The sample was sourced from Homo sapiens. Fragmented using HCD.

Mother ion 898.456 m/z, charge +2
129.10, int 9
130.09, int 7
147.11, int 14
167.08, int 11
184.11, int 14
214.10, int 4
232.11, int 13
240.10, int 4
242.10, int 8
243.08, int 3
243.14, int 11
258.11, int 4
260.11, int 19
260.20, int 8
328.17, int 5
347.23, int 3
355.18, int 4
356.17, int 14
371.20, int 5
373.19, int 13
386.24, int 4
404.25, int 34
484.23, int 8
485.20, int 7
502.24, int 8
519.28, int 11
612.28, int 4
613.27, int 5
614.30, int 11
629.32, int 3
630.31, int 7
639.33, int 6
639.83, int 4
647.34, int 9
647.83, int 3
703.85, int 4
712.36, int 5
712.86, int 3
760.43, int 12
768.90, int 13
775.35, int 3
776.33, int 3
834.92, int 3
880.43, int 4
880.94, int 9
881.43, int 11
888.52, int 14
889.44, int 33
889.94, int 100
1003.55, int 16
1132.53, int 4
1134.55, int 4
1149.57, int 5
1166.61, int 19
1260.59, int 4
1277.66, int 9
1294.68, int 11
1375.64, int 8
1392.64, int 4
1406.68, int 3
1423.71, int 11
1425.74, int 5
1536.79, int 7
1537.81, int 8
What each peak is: 129.10 [y1-H2O+] | 130.09 [y1-NH3+] | 147.11 [y1+] | 232.11 [a2+] | 240.10 [int. EQ-H2O] | 242.10 [b2-H2O+] | 243.08 [b2-NH3+] | 243.14 [int. LE] | 258.11 [int. EQ] | 260.11 [b2+] | 260.20 [y2+] | 347.23 [y3+] | 355.18 [b3-H2O+] | 356.17 [b3-NH3+] | 371.20 [int. LEQ] | 373.19 [b3+] | 386.24 [y4-H2O+] | 404.25 [y4+] | 484.23 [b4-H2O+] | 502.24 [b4+] | 519.28 [y5+] | 612.28 [b5-H2O+] | 613.27 [b5-NH3+] | 629.32 [y6-H2O+] | 630.31 [y6-NH3+] | 639.33 [y11-NH3++] | 647.34 [y6+] | 647.83 [y11++] | 703.85 [y12-NH3++] | 712.36 [y12++] | 760.43 [y7+] | 768.90 [y13++] | 775.35 [b6-H2O+] | 776.33 [b6-NH3+] | 888.52 [y8+] | 889.44 [prec-H2O++] | 889.94 [prec-NH3++] | 1003.55 [y9+] | 1149.57 [b9+] | 1166.61 [y10+] | 1260.59 [b10-NH3+] | 1277.66 [y11-NH3+] | 1294.68 [y11+] | 1375.64 [b11-NH3+] | 1406.68 [y12-NH3+] | 1423.71 [y12+] | 1536.79 [y13+]
Call: QMLEQYDKLQDGSIK (high, 99%)
Share of listed intensity explained: 83% | Bond coverage: 13 of 14 | From protein: Protein-L-isoaspartate(D-aspartate) O-methyltransferase (PCMT1, P22061) | Protein positions: 190-204 | Order not fixed by the main ion series: Q1-M2